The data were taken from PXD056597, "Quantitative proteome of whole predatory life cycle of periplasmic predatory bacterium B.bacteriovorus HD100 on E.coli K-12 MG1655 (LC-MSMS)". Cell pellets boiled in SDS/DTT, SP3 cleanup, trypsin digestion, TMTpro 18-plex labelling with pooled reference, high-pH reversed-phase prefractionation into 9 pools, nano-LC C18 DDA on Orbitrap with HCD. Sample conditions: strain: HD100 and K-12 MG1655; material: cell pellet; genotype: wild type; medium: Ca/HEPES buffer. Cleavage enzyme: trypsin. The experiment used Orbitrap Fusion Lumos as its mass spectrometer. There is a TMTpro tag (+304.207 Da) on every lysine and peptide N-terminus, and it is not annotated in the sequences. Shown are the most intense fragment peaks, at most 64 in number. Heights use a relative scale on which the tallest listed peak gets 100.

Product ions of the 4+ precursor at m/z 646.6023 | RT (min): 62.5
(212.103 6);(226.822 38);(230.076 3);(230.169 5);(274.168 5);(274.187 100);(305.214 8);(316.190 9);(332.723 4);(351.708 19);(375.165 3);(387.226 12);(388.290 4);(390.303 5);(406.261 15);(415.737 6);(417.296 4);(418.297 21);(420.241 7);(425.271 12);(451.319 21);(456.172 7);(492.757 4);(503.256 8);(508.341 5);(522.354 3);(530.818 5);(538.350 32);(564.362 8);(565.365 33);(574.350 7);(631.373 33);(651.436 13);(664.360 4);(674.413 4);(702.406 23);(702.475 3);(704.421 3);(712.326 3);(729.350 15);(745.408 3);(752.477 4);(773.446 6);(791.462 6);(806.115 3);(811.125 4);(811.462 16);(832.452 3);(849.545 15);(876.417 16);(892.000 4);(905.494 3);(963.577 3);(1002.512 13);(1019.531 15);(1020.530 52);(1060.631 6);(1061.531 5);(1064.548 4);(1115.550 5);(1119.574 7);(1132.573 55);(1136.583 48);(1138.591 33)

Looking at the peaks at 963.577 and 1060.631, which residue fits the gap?
Gap of 97.054 observed, consistent with residue mass 97.053 for proline (P).

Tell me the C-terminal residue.
Lysine [K].

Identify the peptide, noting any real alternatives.
1. TPAGAAGGDLSGTYPNPTISK	99%

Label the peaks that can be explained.
m/z 451.319: y_1+
m/z 538.350: y_2+
m/z 651.436: y_3+
m/z 752.477: y_4+
m/z 849.545: y_5+
m/z 425.271: y_5++
m/z 963.577: y_6+
m/z 1060.631: y_7+
m/z 530.818: y_7++
m/z 406.261: b_1+
m/z 574.350: b_3+
m/z 631.373: b_4+
m/z 702.406: b_5+
m/z 773.446: b_6+
m/z 1002.512: b_9+
m/z 674.413: a_5+
m/z 230.076: internal GGD
m/z 375.165: internal YPN
m/z 305.214: whole tag
Another precursor seems to contribute: LFPENDVR, charge 2, m/z 647.36; its peaks: y_2+ 274.187, y_4+ 503.256, b_2+ 565.365, y_6+ 729.350, b_4+ 791.462, y_7+ 876.417, b_6+ 1020.530